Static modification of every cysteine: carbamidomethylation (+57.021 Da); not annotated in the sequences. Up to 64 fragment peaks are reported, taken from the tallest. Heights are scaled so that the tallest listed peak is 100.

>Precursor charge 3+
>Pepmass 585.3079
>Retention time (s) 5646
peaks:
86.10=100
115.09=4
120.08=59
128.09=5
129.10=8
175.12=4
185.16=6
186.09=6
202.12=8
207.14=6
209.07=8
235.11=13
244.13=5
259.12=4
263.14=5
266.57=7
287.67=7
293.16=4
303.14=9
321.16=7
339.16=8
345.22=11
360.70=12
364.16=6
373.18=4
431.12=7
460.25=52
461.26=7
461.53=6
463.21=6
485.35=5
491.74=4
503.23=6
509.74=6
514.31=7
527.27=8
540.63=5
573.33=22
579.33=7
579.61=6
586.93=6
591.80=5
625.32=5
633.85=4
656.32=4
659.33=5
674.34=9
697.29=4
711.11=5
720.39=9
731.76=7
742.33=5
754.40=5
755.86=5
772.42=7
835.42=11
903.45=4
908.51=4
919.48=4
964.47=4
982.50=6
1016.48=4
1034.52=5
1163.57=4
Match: SDKLQSLFDFIDIGR [very high, 99%]
PTMs: none
Molecular formula: C79H124N20O25
Explained intensity: 58%
Cleavages seen: 9 of 14
From protein: FAS-associated factor 2-B (L484_010569, W9SB84)
Order not shown by the fragments: S1-Q5, I13-G14
Peak annotations: 86.10 immonium L/I, 120.08 immonium F, 175.12 y1+, 244.13 int. DK, 321.16 b6-H2O++, 345.22 y3+, 360.70 y6++, 460.25 y4+, 463.21 int. SLFD, 491.74 y8++, 573.33 y5+, 591.80 y10++, 659.33 b6+, 720.39 y6+, 754.40 b7-H2O+, 772.42 b7+, 835.42 y7+, 919.48 b8+, 964.47 y8-H2O+, 982.50 y8+, 1016.48 b9-H2O+, 1034.52 b9+, 1163.57 b10-H2O+

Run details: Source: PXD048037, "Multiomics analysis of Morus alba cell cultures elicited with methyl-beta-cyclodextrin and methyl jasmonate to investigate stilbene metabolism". The sample under study is from Morus alba. Sample details: material: suspension culture cells; extract: total protein, phenol extraction, tryptic digest. Enzyme used for proteolysis: trypsin. Instrument: 6550 iFunnel Q-TOF LC/MS, CID.